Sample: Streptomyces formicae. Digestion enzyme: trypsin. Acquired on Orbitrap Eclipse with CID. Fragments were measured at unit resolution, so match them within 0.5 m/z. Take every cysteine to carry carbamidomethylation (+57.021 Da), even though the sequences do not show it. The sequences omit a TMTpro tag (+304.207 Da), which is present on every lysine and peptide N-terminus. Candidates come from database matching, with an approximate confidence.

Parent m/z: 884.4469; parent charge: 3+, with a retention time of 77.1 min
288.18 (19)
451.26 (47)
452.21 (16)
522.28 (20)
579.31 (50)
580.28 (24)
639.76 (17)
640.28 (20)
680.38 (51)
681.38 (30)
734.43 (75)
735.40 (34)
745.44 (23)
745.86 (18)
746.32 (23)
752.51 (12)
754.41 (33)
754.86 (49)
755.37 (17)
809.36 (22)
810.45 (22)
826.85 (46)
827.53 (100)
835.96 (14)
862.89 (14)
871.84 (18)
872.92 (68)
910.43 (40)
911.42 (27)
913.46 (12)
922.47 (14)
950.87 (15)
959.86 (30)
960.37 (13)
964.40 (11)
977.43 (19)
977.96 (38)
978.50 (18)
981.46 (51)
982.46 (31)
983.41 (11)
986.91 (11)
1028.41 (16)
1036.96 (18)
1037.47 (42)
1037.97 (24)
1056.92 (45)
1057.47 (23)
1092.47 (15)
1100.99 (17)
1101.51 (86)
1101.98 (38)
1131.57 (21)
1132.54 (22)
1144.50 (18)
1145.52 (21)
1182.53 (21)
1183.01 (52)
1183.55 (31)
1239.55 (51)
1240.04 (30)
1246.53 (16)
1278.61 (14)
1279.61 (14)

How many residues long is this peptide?
Residue count: 21.

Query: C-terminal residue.
That is arginine (R).

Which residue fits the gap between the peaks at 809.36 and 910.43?
It works out to 101.07, which fits threonine (T) (residue mass 101.05).

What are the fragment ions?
[(288.18, "y2"), (451.26, "y3"), (522.28, "y4"), (579.31, "y5"), (680.38, "y6"), (809.36, "y7"), (910.43, "y8"), (981.46, "y9"), (1144.50, "y10"), (959.86, "y17^2"), (734.43, "b4"), (1131.57, "b8"), (1278.61, "b9"), (754.86, "b11^2"), (835.96, "b12^2"), (1037.47, "b16^2"), (1101.51, "b18^2"), (1183.01, "b19^2"), (1239.55, "b20^2"), (745.44, "b11-H2O^2"), (977.43, "b15-H2O^2"), (452.21, "y3+i"), (580.28, "y5+i"), (735.40, "b4+i"), (911.42, "y8+i"), (982.46, "y9+i"), (1279.61, "b9+i")]

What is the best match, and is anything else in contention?
LNTTPDGQFQTYATETGAYIR
Confidence: 0.99
Not ruled out: none

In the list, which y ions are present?
y2, y3, y4, y5, y6, y7, y8, y9, y10 and y17.

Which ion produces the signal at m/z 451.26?
That peak, m/z 451.26, is y3: the last 3 residues (YIR), charge 1+.